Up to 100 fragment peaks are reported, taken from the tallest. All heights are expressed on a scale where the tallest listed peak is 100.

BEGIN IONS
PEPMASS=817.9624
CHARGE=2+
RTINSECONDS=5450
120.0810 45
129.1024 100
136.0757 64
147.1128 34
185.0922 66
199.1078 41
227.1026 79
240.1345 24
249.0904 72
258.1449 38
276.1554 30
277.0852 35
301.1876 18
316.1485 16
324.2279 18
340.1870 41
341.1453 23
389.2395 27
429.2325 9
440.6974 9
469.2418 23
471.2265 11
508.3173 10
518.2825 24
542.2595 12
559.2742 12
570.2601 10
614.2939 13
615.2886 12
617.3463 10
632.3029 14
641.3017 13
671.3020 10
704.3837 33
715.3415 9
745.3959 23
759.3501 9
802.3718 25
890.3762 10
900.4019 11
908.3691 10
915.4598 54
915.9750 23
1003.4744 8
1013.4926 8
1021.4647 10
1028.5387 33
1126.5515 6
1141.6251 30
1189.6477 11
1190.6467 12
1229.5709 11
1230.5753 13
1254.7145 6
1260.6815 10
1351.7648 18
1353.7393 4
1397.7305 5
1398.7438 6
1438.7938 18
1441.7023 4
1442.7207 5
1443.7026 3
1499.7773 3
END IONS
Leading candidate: VPSPILIISYETFR
ID confidence: 99%
Modified residues: none | Error: +1.4 ppm | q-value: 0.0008 | From protein: DNA repair and recombination protein RAD54-like (Rad54l, P70270) | Stretches of unproven order: V1-P2, Y10-R14
Ions assigned: 715.3415: y5; 802.3718: y6 +S; 915.4598: y7 +I; 1028.5387: y8 +I; 1141.6251: y9 +L; 1254.7145: y10 +I; 1351.7648: y11 +P; 1438.7938: y12 +S; 324.2279: int PIL; 120.0810: Imm-F; 136.0757: Imm-Y
Likely co-fragmented peptide: M(ox)EPENKYLPELMAEKDSLDPSFTHAMQLLSVEIEK/5 at m/z 816.60, with 147.1128: y1; 276.1554: y2; 277.0852: b2; 389.2395: y3; 518.2825: y4; 617.3463: y5; 704.3837: y6; 1021.4647: b8; 1189.6477: y10; 1260.6815: y11

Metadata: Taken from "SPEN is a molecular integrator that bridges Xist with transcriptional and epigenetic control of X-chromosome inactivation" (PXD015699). Origin (species): Mus musculus. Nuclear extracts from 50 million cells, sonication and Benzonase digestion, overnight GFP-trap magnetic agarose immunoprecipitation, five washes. Sample conditions: material: nuclear extract; extract: GFP-trap immunoprecipitate. Digestion was done with trypsin. How were the spectra acquired? On Q Exactive HF-X, using HCD.